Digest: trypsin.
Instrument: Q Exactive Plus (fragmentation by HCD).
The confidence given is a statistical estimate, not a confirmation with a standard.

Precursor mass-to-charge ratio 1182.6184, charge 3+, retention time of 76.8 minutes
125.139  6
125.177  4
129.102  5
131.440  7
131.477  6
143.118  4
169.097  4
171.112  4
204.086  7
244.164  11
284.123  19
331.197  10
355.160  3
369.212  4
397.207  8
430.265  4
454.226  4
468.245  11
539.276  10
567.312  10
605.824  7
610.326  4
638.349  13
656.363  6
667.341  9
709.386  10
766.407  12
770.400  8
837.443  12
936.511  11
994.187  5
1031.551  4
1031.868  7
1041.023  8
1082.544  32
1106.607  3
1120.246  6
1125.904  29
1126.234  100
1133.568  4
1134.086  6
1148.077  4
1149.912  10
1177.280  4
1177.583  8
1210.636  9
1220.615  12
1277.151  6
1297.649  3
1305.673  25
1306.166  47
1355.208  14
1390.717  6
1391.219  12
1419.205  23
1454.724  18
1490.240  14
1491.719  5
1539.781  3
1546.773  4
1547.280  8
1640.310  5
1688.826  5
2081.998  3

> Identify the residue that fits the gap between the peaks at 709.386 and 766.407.
The two peaks differ by 57.021; this matches glycine (G), residue mass 57.021.

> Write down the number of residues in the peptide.
36 residues long.

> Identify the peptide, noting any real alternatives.
VAPADLAAGAVGLSSGKPETVDTEVKPSQNPEVSPK
Estimated confidence: almost certain, 99%

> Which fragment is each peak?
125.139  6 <?>
125.177  4 <?>
129.102  5 <y1-H2O>
131.440  7 <?>
131.477  6 <?>
143.118  4 <a2>
169.097  4 <internal-AP>
171.112  4 <b2>
204.086  7 <?>
244.164  11 <y2>
284.123  19 <internal-PAD>
331.197  10 <y3>
355.160  3 <internal-APAD>
369.212  4 <?>
397.207  8 <internal-PADL>
430.265  4 <y4>
454.226  4 <b5>
468.245  11 <internal-PADLA>
539.276  10 <internal-PADLAA>
567.312  10 <b6>
605.824  7 <y11^2+>
610.326  4 <?>
638.349  13 <b7>
656.363  6 <y6>
667.341  9 <?>
709.386  10 <b8>
766.407  12 <b9>
770.400  8 <y7>
837.443  12 <b10>
936.511  11 <b11>
994.187  5 <?>
1031.551  4 <?>
1031.868  7 <?>
1041.023  8 <y19^2+>
1082.544  32 <y10>
1106.607  3 <b13>
1120.246  6 <?>
1125.904  29 <y34^3+>
1126.234  100 <y34^3+ 13C>
1133.568  4 <y21^2+>
1134.086  6 <?>
1148.077  4 <?>
1149.912  10 <?>
1177.280  4 <?>
1177.583  8 <?>
1210.636  9 <y11>
1220.615  12 <y23^2+>
1277.151  6 <y24^2+>
1297.649  3 <?>
1305.673  25 <y25^2+>
1306.166  47 <y25^2+ 13C>
1355.208  14 <y26^2+>
1390.717  6 <y27^2+>
1391.219  12 <y27^2+ 13C>
1419.205  23 <?>
1454.724  18 <?>
1490.240  14 <?>
1491.719  5 <?>
1539.781  3 <y14>
1546.773  4 <?>
1547.280  8 <?>
1640.310  5 <?>
1688.826  5 <?>
2081.998  3 <?>